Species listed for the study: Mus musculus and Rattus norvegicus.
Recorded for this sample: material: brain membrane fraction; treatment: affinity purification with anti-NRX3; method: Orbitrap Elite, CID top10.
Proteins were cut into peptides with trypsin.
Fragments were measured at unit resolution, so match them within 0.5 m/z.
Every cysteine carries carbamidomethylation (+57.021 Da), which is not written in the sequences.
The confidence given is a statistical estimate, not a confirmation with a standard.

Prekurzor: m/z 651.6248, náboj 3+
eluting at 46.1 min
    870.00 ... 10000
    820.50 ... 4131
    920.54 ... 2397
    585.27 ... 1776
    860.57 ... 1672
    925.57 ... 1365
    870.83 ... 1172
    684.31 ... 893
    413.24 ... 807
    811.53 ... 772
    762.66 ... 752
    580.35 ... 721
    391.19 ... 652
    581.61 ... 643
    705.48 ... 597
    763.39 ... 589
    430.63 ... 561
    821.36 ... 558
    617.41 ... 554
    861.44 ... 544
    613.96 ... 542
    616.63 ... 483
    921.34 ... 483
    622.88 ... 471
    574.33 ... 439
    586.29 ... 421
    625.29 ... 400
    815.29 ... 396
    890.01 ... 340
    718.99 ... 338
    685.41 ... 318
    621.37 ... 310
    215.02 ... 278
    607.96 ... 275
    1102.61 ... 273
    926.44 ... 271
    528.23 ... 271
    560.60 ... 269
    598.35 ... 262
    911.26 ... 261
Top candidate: LTVDDDVAEGTMVGDHTR, carrying a sodium ion in place of a proton (+21.982 Da) at an undetermined site
Confidence in the match: probable, 90%
Explained peaks: y3 = 413.24, y4 = 528.23, y5 = 585.27, y5 M+1 = 586.29, y6 = 684.31, y6 M+1 = 685.41, y13(2+) = 705.48, y7 = 815.29, y15(2+) = 820.50, y16(2+) = 870.00, b17(2+) = 890.01, y17(2+) = 920.54, y10 = 1102.61